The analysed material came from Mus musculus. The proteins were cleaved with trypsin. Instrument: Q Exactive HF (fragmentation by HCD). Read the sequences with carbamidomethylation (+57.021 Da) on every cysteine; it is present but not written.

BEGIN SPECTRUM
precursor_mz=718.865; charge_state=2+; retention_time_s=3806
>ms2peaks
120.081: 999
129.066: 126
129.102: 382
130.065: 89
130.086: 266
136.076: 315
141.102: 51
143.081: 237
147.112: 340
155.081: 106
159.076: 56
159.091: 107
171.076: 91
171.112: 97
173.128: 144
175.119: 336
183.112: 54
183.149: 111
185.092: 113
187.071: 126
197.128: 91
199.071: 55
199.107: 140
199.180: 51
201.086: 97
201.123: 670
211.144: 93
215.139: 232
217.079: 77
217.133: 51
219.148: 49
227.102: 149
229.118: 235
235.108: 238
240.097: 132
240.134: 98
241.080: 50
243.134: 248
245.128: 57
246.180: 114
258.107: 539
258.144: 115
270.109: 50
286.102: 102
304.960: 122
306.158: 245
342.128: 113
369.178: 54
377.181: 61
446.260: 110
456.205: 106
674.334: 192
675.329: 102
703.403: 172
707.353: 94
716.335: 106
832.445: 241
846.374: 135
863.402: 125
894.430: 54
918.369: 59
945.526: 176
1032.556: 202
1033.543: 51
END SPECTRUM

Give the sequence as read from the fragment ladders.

For precursor m/z 718.865 and charge 2+: neutral mass 1435.715 Da.

y ions read from the C-terminal end; the starting point is water plus a proton (19.018):
y1 147.112: +128.094 = K
y2 246.180: +99.068 = V
y4 446.260: +200.080 = a gap consistent with A + E
y? 703.403: +257.143 = a gap consistent with E + K, or R + T
y? 832.445: +129.042 = E
y? 945.526: +113.081 = L/I
y? 1032.556: +87.030 = S
Delta (MH+ - last y): 404.17 = an open gap

The b ladder begins at 1.007 (a proton) and is read from the N-terminus:
b2 143.081: +142.074 = a gap consistent with A + A
b3 258.107: +115.026 = D

Joining the ladders at b 258.107 and y 1032.556: 147.07 = F

Reading, N- to C-terminus: <142.074>DFSLE<257.143><200.080>VK (unresolved stretches are given as masses). L = Leu or Ile.

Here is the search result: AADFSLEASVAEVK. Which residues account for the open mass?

AA weighs 142.074, for the gap of 142.074.
ASV weighs 257.138, for the gap of 257.143.
AE weighs 200.080, for the gap of 200.080.
Its calculated mass is 1435.719 Da, and the precursor gives 1435.715.

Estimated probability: 0.99
Fragment annotation:
- 120.08: immonium F
- 129.10: y1-H2O
- 130.09: y1-NH3
- 143.08: b2
- 147.11: y1
- 240.10: b3-H2O
- 240.13: internal-ASV-H2O
- 246.18: y2
- 258.11: b3
- 258.14: internal-ASV
- 446.26: y4
- 674.33: y13-H2O++
- 703.40: y7
- 832.45: y8
- 945.53: y9
- 1032.56: y10